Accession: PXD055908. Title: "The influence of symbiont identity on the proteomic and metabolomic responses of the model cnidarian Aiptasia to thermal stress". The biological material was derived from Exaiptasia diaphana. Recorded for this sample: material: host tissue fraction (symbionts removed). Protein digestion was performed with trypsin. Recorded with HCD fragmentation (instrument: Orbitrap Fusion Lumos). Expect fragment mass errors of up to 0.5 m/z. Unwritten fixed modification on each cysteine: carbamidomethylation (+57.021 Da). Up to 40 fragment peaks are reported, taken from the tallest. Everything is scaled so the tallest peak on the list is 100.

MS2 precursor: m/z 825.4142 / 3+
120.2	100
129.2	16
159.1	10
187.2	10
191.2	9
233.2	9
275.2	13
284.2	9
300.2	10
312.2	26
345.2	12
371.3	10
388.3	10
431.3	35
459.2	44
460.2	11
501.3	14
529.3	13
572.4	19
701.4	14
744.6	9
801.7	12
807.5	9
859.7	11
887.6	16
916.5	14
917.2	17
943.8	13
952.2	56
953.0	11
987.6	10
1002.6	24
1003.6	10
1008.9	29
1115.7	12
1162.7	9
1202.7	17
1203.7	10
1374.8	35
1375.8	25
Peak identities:
Imm-F	120.2
y_1-18	129.2
y_2	275.2
a_3	284.2
b_3	312.2
y_3-17	371.3
y_3	388.3
a_4	431.3
b_4	459.2
b_4 isotope	460.2
y_4	501.3
y_5	572.4
y_6	701.4
y_14^2	744.6
y_15^2	801.7
y_8	887.6
y_17^2	916.5
y_18^2 or b_18^2	952.2
b_19^2 or b_9	987.6
y_9	1002.6
y_9 isotope	1003.6
y_19^2	1008.9
y_10	1115.7
y_11	1202.7
y_11 isotope	1203.7
y_13	1374.8
y_13 isotope	1375.8
Interpretation: [-17.0265]-QEAFLADDNLGDSLDSVEALIKK (99%)
Modified residues: cyclisation to pyroglutamate on the N-terminus
Precursor error: -0.7 ppm
Explained intensity: 81%
Bonds covered: 15 of 22
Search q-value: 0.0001
Neutral mass: 2473.221 Da
Order not fixed by the main ion series: Q1-A3, L5-A6, G11-D12, S16-V17